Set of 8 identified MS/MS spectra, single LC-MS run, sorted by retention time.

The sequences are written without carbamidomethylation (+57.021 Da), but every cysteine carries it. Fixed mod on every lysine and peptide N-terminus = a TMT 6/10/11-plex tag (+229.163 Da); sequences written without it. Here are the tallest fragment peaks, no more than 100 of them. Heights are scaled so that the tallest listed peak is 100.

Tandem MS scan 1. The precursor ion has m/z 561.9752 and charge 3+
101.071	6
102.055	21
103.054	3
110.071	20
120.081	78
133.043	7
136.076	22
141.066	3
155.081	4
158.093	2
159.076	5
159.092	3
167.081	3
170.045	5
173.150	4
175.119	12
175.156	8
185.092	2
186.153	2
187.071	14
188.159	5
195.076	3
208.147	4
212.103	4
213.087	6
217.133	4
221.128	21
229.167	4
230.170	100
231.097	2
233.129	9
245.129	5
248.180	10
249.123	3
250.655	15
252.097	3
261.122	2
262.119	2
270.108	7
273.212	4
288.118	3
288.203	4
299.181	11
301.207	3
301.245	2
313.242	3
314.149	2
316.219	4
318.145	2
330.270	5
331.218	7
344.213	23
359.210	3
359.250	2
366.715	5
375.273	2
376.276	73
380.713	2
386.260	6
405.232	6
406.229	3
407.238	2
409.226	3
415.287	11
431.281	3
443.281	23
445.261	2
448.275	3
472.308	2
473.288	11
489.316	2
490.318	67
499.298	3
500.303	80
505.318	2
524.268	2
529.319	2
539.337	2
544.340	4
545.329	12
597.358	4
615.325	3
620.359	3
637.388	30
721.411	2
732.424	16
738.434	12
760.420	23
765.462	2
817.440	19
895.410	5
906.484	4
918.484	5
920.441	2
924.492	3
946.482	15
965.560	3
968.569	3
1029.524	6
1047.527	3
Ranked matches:
1) NVGPYGETFNK (very strong)
PTMs: only the fixed ones
Chemical formula: C71[13C]8H120N16[15N]2O22
Bonds covered: 10 of 10
From protein: Apolipoprotein A-IV (APOA4, E2RE76)
Residues the ladder does not order: none
Labelled peaks:
102.055: Imm-E
120.081: Imm-F
136.076: Imm-Y
155.081: internal GP
159.076: internal GE-CO
187.071: internal GE
213.087: internal ET-H2O
221.128: internal TF-CO
230.170: intact tag
231.097: internal ET
233.129: internal PY-CO
249.123: internal TF
261.122: internal PY
262.119: internal FN
270.108: internal GET-H2O
288.118: internal GET
316.219: a1
318.145: internal GPY
344.213: b1
359.250: y1-NH3
376.276: y1
415.287: a2
443.281: b2
472.308: a3
473.288: y2-NH3
490.318: y2
500.303: b3
597.358: b4
620.359: y3-NH3
637.388: y3
721.411: y4-NH3
732.424: a5
738.434: y4
760.420: b5
817.440: b6
906.484: y6-H2O
918.484: a7
924.492: y6
946.482: b7
1029.524: b8-H2O
1047.527: b8

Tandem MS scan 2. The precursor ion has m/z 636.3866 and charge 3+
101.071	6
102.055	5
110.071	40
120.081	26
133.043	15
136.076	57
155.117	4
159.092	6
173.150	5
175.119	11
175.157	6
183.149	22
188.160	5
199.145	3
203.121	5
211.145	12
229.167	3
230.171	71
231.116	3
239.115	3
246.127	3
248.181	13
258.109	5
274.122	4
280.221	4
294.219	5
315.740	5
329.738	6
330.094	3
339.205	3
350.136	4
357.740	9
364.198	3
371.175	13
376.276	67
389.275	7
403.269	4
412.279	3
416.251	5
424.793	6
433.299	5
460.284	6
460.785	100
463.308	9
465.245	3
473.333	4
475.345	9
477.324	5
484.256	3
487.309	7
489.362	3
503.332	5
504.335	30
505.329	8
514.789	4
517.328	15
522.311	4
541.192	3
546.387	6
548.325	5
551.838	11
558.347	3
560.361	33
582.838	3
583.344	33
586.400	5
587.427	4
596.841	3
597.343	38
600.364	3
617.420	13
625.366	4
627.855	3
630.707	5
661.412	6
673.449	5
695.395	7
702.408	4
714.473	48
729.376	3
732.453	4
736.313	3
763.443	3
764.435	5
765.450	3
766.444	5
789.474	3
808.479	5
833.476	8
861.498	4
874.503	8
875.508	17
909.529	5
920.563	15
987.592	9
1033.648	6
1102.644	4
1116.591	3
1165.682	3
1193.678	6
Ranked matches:
1) KAFDLCPLQK (very strong)
PTMs: only the fixed ones
Chemical formula: C79[13C]12H150N17[15N]3O21S
Bonds covered: 9 of 9
From protein: Complement C5 (C5, A0A8I3NVC1)
Residues the ladder does not order: none
Labelled peaks:
101.071: Imm-Q
120.081: Imm-F
133.043: Imm-C(cam)
183.149: internal PL-CO
211.145: internal PL
230.171: intact tag
246.127: internal LC-CO
274.122: internal LC
294.219: b1²⁺
329.738: b2²⁺
339.205: internal PLQ
357.740: y4²⁺
371.175: internal LCP
376.276: y1
403.269: b3²⁺
460.785: b4²⁺
484.256: internal LCPL
487.309: y2-NH3
504.335: y2
517.328: b5²⁺
587.427: b1
597.343: b6²⁺
617.420: y3
630.707: p-NH3³⁺
702.408: b8²⁺
714.473: y4
766.444: b9²⁺
874.503: y5
920.563: b4
987.592: y6
1033.648: b5
1165.682: a6
1193.678: b6

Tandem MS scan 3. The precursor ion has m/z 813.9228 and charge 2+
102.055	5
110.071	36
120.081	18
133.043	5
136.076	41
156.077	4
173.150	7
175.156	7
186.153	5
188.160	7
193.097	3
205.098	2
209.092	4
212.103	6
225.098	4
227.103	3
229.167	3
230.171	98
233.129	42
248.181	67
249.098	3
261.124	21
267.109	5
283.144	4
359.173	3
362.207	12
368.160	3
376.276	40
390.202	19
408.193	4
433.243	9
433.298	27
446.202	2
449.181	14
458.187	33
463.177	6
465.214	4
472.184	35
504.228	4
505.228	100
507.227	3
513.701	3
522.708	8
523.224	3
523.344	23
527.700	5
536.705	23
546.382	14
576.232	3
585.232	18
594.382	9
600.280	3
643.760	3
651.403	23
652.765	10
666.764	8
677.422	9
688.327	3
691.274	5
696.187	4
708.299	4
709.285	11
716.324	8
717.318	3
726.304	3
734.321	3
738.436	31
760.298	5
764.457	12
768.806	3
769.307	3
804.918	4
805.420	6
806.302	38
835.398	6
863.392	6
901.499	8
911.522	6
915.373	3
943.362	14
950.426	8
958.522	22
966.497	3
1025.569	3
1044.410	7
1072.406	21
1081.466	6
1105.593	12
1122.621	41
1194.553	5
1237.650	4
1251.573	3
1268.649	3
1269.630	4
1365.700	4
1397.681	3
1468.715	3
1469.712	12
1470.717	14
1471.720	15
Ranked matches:
1) CDPNFSMLGK (very strong)
PTMs: only the fixed ones
Chemical formula: C65[13C]8H117N15[15N]2O20S2
Bonds covered: 9 of 9
From protein: Complement component 4 binding protein alpha (LOC100855476, A0A8C0YYV5)
Residues the ladder does not order: none
Labelled peaks:
120.081: Imm-F
133.043: Imm-C(cam)
230.171: intact tag
359.173: internal PNF
362.207: a1
376.276: y1
390.202: b1
433.298: y2
446.202: internal PNFS
505.228: b2
546.382: y3
677.422: y4
688.327: a4
716.324: b4
764.457: y5
804.918: p-H2O²⁺
805.420: p-H2O²⁺+i
835.398: a5
863.392: b5
911.522: y6
950.426: b6
1025.569: y7
1081.466: b7
1105.593: y8-NH3
1122.621: y8
1194.553: b8
1237.650: y9
1251.573: b9

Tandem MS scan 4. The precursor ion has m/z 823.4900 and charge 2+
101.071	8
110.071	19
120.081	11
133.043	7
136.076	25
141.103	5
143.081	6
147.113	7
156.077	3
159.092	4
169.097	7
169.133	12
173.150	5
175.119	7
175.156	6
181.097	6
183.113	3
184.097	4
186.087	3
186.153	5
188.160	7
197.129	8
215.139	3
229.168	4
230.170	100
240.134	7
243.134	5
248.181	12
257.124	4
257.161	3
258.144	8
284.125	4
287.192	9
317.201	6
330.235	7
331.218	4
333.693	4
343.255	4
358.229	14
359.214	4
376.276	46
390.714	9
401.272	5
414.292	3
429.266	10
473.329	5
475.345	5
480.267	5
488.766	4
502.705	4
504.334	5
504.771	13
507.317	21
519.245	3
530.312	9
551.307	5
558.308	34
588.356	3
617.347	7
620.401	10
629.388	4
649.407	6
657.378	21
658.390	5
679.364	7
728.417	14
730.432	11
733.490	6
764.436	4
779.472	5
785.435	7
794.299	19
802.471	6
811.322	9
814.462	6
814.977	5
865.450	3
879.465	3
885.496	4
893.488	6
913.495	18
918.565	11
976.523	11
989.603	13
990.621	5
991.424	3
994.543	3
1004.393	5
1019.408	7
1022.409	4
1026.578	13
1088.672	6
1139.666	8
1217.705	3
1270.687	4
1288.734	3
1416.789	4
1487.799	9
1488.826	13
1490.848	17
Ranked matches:
1) GAAEVAGQLIMK (very strong)
PTMs: only the fixed ones
Chemical formula: C67[13C]8H130N16[15N]2O20S
Bonds covered: 11 of 11
Residues the ladder does not order: none
Labelled peaks:
101.071: Imm-Q
230.170: intact tag
257.124: internal AGQ
287.192: b1
330.235: a2
358.229: b2
376.276: y1
401.272: a3
429.266: b3
507.317: y2
530.312: a4
558.308: b4
620.401: y3
657.378: b5
728.417: b6
733.490: y4
785.435: b7
814.977: p-NH3²⁺
885.496: a8
913.495: b8
918.565: y6
989.603: y7
1026.578: b9
1088.672: y8
1139.666: b10
1217.705: y9

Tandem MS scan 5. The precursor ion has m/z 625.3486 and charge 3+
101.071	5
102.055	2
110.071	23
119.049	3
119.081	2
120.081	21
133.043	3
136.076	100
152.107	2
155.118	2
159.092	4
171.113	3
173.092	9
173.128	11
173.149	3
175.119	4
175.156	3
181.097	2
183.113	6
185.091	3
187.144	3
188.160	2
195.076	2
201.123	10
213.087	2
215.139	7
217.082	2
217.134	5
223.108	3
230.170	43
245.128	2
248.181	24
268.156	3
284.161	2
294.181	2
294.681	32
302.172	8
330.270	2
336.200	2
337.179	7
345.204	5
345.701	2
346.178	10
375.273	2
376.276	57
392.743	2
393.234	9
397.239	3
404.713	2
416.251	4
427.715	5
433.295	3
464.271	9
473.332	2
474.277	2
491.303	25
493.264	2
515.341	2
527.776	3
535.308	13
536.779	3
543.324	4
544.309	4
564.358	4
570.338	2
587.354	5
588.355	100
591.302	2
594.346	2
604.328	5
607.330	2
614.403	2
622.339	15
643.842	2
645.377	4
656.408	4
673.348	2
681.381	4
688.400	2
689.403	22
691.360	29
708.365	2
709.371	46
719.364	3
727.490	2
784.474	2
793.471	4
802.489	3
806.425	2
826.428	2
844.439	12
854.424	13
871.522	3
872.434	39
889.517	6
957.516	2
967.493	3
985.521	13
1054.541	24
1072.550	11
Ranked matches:
1) YAASSYLSLTPDK (very strong)
PTMs: only the fixed ones
Chemical formula: C80[13C]8H138N16[15N]2O26
Bonds covered: 12 of 12
Residues the ladder does not order: none
Labelled peaks:
136.076: Imm-Y
173.128: internal LS-CO
183.113: internal LS-H2O
185.091: internal PD-CO
187.144: internal LT-CO
201.123: internal LS
213.087: internal PD
215.139: internal LT
230.170: intact tag
284.161: internal SLT-H2O
294.681: y3²⁺
302.172: internal SLT
336.200: y4-H2O²⁺
345.204: y4²⁺
376.276: y1
392.743: y5-H2O²⁺
393.234: b1
464.271: b2
474.277: y2-NH3
491.303: y2
535.308: b3
588.355: y3
594.346: a4
604.328: b4-H2O
622.339: b4
681.381: a5
689.403: y4
691.360: b5-H2O
709.371: b5
784.474: y5-H2O
802.489: y5
844.439: a6
854.424: b6-H2O
872.434: b6
889.517: y6
985.521: b7
1054.541: b8-H2O
1072.550: b8

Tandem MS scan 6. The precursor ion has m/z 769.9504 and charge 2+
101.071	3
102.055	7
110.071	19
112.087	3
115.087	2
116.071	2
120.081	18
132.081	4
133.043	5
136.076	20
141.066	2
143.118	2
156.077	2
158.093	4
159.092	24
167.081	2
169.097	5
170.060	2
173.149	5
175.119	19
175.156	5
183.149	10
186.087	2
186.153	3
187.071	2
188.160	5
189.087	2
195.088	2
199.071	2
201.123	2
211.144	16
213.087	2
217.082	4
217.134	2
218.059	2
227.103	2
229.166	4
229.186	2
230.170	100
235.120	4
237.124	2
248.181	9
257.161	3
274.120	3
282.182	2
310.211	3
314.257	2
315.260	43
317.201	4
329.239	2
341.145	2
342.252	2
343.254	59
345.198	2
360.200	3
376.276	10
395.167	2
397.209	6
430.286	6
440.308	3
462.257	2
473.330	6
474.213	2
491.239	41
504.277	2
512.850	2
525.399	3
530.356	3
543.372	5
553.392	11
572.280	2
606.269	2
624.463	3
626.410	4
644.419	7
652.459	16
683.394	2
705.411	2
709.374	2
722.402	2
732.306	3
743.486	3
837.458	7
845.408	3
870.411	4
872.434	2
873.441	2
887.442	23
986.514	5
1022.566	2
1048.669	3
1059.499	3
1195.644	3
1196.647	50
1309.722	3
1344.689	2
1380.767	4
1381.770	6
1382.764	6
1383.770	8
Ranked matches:
1) LPLVPALDGCVR (very strong)
PTMs: only the fixed ones
Chemical formula: C66[13C]4H120N17[15N]O18S
Bonds covered: 7 of 11
From protein: Sex hormone-binding globulin (SHBG, A0A8C0Q7C5)
Residues the ladder does not order: P5-L7, G9-V11
Labelled peaks:
112.087: Imm-R-NH3
133.043: Imm-C(cam)
158.093: y1-NH3
175.119: y1
230.170: intact tag
257.161: y2-NH3
282.182: internal PAL
310.211: internal PLV
315.260: a1
343.254: b1
397.209: internal PALD
440.308: b2
474.213: y4-NH3
491.239: y4
525.399: a3
553.392: b3
606.269: y5
624.463: a4
652.459: b4
870.411: y8-NH3
887.442: y8
986.514: y9
1048.669: b8
1196.647: y11

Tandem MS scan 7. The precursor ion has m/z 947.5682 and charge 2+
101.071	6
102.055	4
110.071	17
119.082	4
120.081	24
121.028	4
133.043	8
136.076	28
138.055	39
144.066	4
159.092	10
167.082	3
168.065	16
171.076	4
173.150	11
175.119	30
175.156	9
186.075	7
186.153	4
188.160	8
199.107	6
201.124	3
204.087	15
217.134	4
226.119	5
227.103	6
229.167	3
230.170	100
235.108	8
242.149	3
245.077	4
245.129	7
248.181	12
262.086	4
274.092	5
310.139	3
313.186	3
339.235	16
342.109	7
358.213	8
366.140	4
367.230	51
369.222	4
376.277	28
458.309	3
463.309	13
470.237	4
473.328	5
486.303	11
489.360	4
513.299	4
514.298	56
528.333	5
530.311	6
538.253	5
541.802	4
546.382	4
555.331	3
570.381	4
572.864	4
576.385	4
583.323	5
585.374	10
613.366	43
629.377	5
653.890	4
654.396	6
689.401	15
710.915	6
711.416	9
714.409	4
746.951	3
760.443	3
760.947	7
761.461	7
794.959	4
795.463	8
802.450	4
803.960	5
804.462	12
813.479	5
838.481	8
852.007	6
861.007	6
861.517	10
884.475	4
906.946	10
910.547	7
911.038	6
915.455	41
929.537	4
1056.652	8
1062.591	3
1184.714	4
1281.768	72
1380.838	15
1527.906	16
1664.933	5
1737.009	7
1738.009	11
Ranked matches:
1) HFVPGAPFLLQALVR (very strong)
PTMs: only the fixed ones
Chemical formula: C89[13C]4H145N22[15N]O19
Bonds covered: 8 of 14
Residues the ladder does not order: G5-A6, P7-F8, L9-Q11, A12-V14
Labelled peaks:
101.071: Imm-Q
110.071: Imm-H
120.081: Imm-F
175.119: y1
226.119: internal PGA
230.170: intact tag
313.186: internal LQA
339.235: a1
358.213: internal PFL
367.230: b1
458.309: y4
470.237: internal PGAPF
486.303: a2
514.298: b2
541.802: b8²⁺
583.323: internal PGAPFL
585.374: a3
613.366: b3
838.481: b6
1056.652: y9
1184.714: y11
1281.768: y12
1380.838: y13
1527.906: y14

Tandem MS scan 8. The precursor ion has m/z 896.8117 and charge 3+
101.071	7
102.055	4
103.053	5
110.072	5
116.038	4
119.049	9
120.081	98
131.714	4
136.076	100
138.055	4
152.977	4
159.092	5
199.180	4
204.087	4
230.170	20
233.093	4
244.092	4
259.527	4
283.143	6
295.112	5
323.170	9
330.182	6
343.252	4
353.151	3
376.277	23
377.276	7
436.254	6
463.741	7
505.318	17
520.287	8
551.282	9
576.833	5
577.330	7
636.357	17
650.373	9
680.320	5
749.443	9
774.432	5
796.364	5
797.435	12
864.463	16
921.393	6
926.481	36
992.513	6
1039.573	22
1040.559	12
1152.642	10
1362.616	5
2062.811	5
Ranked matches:
1) IYSGFEILFSYFQDLMEK (strong)
PTMs: only the fixed ones
Chemical formula: C123[13C]8H192N22[15N]2O34S
Bonds covered: 12 of 17
From protein: Apolipoprotein B (APOB, A0A8I3S4D1)
Residues the ladder does not order: Y2-G4, F9-F12
Labelled peaks:
101.071: Imm-Q
102.055: Imm-E
120.081: Imm-F
136.076: Imm-Y
230.170: intact tag
244.092: internal QD
343.252: b1
376.277: y1
505.318: y2
636.357: y3
650.373: b4
749.443: y4
797.435: b5
864.463: y5
926.481: b6
992.513: y6
1039.573: b7
1152.642: b8

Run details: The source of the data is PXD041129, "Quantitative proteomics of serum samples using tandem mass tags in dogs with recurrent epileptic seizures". The sample originates from Canis lupus. Experimental condition: material: serum. Enzyme: trypsin. The mass spectrometer was Q Exactive.